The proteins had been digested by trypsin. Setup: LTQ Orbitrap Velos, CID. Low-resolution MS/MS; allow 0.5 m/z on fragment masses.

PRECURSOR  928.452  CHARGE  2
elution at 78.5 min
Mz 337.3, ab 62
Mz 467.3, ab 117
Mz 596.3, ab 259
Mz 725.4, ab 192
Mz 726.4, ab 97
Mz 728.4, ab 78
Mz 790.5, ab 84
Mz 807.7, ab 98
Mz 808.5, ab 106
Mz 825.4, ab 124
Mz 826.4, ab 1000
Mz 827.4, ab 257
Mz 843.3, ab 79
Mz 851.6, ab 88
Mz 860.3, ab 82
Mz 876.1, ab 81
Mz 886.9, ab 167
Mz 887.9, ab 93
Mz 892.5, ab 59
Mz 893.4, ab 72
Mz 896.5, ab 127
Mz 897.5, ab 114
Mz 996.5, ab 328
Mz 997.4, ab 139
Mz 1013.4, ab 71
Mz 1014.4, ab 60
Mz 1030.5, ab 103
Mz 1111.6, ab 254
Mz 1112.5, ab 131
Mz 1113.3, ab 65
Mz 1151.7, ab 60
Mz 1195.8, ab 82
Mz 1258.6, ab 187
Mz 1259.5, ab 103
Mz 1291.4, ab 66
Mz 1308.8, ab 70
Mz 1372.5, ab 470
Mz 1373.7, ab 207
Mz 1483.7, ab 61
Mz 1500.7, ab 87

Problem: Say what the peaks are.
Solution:
y3-NH3: 337.3
y4: 467.3
y5: 596.3
y6: 725.4
y6 isotope: 726.4
b7-NH3: 728.4
y7: 826.4
y7 isotope: 827.4
b8-NH3: 843.3
b8: 860.3
y16++: 893.4
y9: 996.5
y9 isotope: 997.4
b10-NH3: 1013.4
b10: 1030.5
y10: 1111.6
y10 isotope: 1112.5
y11: 1258.6
y11 isotope: 1259.5
y12: 1372.5
y12 isotope: 1373.7
y13-NH3: 1483.7
y13: 1500.7

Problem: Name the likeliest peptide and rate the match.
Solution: AGINQNM[+15.9949]DAVTEELQAK[+8.0142]
Certainty: firm

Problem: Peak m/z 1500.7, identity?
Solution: The ion at m/z 1500.7 is y13, corresponding to the last 13 residues (QNMDAVTEELQAK), charge 1+.

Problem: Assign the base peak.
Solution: The signal at m/z 826.4 is annotated y7: the last 7 residues (TEELQAK), charge 1+.

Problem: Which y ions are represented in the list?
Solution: y4, y5, y6, y7, y9, y10, y11, y12, y13 and y16.